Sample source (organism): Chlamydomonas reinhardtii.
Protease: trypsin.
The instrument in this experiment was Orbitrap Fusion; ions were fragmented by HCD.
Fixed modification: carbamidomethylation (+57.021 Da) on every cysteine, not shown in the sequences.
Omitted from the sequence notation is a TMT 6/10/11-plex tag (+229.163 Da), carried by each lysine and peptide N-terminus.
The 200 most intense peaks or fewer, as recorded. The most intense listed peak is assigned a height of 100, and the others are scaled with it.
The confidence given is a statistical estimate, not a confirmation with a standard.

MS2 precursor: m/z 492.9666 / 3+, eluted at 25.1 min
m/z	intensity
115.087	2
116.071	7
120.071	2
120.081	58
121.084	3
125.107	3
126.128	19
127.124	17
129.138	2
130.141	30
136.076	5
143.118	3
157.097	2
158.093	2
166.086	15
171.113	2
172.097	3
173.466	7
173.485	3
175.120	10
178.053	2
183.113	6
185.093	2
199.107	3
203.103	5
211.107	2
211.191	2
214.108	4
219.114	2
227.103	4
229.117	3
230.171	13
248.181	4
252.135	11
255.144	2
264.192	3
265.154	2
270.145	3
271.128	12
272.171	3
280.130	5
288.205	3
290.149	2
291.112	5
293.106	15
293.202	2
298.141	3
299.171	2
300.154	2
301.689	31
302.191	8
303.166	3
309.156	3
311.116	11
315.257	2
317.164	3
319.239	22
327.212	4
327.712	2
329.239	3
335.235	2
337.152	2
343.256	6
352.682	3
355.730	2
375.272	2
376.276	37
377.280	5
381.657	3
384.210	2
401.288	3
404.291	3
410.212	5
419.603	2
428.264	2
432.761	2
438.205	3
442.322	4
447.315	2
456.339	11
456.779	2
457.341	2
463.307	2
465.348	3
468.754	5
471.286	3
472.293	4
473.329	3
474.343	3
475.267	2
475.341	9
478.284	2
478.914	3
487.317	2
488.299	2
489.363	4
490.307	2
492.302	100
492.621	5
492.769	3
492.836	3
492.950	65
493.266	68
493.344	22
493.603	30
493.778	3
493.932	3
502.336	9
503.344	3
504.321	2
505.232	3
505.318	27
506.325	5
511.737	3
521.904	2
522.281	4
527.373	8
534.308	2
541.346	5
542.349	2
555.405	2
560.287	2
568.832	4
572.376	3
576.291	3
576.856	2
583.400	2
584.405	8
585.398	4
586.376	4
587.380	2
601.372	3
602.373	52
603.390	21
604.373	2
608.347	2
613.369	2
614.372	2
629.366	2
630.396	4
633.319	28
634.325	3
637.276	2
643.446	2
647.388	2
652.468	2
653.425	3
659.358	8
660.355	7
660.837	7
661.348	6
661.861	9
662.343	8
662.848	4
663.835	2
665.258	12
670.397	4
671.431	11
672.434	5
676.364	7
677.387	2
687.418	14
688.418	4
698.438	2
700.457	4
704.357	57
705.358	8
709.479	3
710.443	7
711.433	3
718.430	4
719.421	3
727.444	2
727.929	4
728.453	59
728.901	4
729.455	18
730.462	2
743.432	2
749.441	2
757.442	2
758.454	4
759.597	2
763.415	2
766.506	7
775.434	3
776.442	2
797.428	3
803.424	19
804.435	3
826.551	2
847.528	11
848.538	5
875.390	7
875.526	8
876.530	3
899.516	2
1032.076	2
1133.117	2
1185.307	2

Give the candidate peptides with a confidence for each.
LIAGSGFPEK
Assignment confidence: high, 99%

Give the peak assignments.
Imm-F: 120.081
Imm-F M+1: 121.084
reporter: 126.128
reporter: 127.124
reporter: 129.138
reporter: 130.141
intact tag: 230.171
y3^2: 301.689
y3^2 M+1: 302.191
a1: 315.257
b1: 343.256
y1: 376.276
y1 M+1: 377.280
b2: 456.339
b2 M+1: 457.341
y2-18: 487.317
y2-17: 488.299
y2: 505.318
y2 M+1: 506.325
b3: 527.373
b4: 584.405
y3: 602.373
b5-18: 653.425
b5: 671.431
b5 M+1: 672.434
a6: 700.457
b6-18: 710.443
b6: 728.453
b6 M+1: 729.455
b6 M+2: 730.462
y4: 749.441
a7: 847.528
a7 M+1: 848.538
b7: 875.526
b7 M+1: 876.530

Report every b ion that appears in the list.
b1, b2, b3, b4, b5, b6 and b7.